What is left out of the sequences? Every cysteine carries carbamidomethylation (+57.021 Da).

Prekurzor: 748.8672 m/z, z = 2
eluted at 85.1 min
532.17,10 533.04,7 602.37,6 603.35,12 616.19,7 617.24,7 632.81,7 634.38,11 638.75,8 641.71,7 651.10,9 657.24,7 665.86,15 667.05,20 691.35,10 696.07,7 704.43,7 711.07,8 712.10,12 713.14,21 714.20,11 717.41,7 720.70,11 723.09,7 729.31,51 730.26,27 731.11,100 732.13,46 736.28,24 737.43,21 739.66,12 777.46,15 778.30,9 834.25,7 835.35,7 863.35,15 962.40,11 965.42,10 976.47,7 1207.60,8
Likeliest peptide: EDFELIFAELDR (high, 90%)
PTMs: none; Molecular formula: C68H101N15O23; Precursor mass error: +0.2 ppm; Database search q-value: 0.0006; Measured neutral mass: 1495.720 Da
Marked peaks: 532.17 is y4; 603.35 is y5; 863.35 is y7; 976.47 is y8; 634.38 is b5; 965.42 is b8; 1207.60 is b10; 616.19 is b5-H2O; 729.31 is b6-H2O; 739.66 is p-H2O++; 730.26 is b6-H2O M+1

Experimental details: The protease used was trypsin. Method used for fragmentation: CID. Fragment m/z values are accurate only to about 0.5.